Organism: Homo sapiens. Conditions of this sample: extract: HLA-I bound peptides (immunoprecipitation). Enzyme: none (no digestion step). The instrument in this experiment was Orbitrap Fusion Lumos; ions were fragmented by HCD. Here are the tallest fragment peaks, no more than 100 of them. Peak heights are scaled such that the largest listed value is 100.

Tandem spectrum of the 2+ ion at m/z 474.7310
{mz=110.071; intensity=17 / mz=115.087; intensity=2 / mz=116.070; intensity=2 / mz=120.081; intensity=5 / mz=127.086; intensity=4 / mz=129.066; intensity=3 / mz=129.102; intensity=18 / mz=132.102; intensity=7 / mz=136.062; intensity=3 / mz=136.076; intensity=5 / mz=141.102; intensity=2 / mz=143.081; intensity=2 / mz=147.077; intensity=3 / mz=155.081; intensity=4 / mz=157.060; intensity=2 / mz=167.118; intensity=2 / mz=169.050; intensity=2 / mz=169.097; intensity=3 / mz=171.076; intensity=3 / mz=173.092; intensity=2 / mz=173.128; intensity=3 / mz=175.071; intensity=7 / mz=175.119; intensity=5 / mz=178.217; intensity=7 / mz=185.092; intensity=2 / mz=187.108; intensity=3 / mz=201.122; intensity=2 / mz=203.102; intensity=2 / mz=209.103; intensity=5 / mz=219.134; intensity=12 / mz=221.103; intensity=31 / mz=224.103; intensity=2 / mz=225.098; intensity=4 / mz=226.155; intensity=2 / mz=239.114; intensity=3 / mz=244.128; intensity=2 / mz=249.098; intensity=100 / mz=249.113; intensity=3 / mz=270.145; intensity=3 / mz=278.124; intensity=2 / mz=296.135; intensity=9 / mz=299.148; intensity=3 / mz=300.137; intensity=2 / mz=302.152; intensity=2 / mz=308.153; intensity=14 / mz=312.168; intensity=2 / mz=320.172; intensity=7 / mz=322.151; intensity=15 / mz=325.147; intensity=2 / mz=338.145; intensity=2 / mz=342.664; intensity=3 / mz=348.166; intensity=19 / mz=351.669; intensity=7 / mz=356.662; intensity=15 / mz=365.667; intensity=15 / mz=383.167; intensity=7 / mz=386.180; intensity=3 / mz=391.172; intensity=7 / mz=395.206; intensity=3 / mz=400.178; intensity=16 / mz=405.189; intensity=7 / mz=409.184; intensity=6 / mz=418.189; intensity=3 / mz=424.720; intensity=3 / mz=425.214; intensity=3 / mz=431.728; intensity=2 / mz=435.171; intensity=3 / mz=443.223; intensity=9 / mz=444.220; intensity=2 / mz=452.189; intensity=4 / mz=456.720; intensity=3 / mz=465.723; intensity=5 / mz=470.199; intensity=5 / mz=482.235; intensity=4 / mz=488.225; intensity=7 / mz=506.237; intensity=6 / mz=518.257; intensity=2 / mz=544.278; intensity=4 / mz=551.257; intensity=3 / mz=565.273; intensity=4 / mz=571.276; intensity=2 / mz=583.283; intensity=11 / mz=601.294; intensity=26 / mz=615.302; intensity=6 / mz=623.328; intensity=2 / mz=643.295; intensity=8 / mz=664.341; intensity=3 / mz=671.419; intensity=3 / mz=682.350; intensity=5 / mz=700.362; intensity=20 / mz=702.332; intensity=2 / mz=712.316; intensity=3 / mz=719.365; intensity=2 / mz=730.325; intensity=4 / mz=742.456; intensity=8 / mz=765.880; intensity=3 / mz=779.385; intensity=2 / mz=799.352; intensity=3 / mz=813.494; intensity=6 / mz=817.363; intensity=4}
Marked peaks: y1 132.102, y2 219.134, y4 443.223, y5 544.278, y6 601.294, y7 700.362, b2 249.098, b3 348.166, b4 405.189, b5 506.237, b6 643.295, b6++ 322.151, b7 730.325, b7++ 365.667, b8 817.363, b8++ 409.184, y2-H2O 201.122, y4-H2O 425.214, y6-H2O 583.283, y7-H2O 682.350, b5-H2O 488.225, b7-H2O 712.316, b7-H2O++ 356.662, b8-H2O 799.352, b8-H2O++ 400.178, a2 221.103, a3 320.172, a6 615.302, a7 702.332, prec-H2O++ 465.723, int SS-CO 147.077, int SS-H2O 157.060, int SS 175.071, int HS 225.098, int TH 239.114, int GTH-H2O 278.124, int GTH 296.135, int GTHS 383.167, int HVGT 395.206, imm. H 110.071
Top hit: (-17.03)-QHVGTHSSL, 0.99
Formula: C40H61N13O14 | Calculated monoisotopic mass: 947.4461 Da | Cleavages seen: 7 of 8 | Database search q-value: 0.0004 | Organism: Homo sapiens | Precursor neutral mass: 947.447 Da